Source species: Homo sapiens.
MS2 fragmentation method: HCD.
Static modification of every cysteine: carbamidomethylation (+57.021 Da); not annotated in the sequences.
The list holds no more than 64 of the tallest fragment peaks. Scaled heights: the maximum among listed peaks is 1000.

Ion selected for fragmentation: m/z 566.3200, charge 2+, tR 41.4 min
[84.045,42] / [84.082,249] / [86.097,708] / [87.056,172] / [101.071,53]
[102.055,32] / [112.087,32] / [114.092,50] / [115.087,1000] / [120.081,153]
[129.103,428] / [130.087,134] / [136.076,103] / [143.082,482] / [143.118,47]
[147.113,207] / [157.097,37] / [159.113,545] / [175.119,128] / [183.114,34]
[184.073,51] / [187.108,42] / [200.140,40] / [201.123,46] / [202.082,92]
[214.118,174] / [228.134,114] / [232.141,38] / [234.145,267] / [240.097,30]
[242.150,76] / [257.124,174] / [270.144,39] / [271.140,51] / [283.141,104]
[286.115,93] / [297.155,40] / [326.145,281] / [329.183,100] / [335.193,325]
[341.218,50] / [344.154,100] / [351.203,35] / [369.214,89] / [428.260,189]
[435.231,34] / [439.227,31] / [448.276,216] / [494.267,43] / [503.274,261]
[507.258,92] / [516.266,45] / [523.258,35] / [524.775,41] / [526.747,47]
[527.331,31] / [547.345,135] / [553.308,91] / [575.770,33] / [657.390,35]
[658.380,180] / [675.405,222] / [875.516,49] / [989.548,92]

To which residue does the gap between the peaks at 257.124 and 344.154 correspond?
The separation is 87.030, consistent with serine (S) at residue mass 87.032.

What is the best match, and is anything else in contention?
[Carbamyl]-VNSIQVLTSK
Confidence: 0.99

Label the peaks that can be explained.
a1 at 115.087; imm L/I at 86.097; b1 at 143.082; y1-18 at 129.103; y3 at 335.193; b3-18 at 326.145; y2 at 234.145; imm K-17 at 84.082; y6 at 675.405; y4 at 448.276; y1 at 147.113; y6-17 at 658.380; b2 at 257.124; imm N at 87.056; y5 at 547.345; y1-17 at 130.087; QV internal at 228.134; SIQ internal at 329.183; b3 at 344.154; y9 at 989.548; NS internal at 202.082; IQ internal at 242.150; imm Q at 101.071; NS-18 internal at 184.073; IQV internal at 341.218; y8 at 875.516; SI internal at 201.123; imm Q-17 at 84.045; QV-28 internal at 200.140; y6-18 at 657.390; SI-18 internal at 183.114; b4-18 at 439.227; b2-17 at 240.097

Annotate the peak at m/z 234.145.
m/z 234.145 is due to y2, that is, the last 2 residues (SK), charge 1+.

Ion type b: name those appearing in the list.
b1, b2 and b3.

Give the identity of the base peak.
It is a1 at m/z 115.087: the first residue (V), charge 1+, minus CO.